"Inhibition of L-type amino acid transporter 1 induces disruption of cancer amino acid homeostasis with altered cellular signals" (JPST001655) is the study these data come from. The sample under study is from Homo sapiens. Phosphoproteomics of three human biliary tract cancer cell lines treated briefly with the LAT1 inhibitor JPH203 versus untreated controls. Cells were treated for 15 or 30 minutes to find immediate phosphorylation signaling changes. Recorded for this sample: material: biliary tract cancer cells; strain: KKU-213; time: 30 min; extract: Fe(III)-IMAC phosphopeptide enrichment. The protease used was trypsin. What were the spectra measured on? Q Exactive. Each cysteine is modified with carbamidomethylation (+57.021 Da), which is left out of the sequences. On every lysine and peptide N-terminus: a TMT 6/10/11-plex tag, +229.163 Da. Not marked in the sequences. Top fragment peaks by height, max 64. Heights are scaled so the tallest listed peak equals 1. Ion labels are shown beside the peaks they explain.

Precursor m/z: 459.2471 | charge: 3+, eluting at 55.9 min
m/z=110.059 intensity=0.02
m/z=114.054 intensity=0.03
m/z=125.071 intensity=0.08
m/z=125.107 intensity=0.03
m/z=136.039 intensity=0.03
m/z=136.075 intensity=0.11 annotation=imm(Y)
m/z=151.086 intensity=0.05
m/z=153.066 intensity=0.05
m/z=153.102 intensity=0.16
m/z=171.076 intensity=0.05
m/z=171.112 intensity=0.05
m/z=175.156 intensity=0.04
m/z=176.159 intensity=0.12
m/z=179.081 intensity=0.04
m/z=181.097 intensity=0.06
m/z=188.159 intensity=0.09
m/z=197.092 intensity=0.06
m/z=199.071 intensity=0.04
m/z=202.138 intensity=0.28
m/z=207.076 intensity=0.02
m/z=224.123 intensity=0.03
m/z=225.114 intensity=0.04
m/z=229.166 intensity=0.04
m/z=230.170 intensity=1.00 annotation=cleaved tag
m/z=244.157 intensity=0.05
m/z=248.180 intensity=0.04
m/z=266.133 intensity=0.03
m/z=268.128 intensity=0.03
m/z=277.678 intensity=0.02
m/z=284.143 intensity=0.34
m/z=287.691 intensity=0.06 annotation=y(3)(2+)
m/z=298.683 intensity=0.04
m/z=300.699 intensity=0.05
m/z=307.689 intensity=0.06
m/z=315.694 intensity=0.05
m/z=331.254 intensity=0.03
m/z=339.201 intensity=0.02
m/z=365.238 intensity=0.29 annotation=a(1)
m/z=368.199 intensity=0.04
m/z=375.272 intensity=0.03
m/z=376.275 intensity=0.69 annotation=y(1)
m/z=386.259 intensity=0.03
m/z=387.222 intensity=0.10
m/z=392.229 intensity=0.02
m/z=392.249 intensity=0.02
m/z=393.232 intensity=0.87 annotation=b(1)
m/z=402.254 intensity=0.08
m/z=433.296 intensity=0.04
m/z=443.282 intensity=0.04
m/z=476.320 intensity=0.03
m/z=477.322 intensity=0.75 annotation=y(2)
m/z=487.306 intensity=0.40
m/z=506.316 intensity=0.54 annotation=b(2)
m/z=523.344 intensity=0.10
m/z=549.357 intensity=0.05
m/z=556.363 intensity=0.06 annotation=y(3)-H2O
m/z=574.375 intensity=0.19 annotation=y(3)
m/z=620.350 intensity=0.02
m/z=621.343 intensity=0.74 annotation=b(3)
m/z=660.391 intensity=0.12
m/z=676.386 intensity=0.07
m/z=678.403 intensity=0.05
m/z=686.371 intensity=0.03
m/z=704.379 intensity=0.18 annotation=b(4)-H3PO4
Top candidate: YLDT(+79.97)PTK - 0.99
Molecular formula: C54[13C]8H101N10[15N]2O20P; Theoretical neutral mass: 1374.7202 Da; Error: -0.5 ppm; Explained intensity: 61%; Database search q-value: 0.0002; Protein match: Methylcytosine dioxygenase TET3 (TET3, O43151); Location: 805-811; Observed mass: 1374.719 Da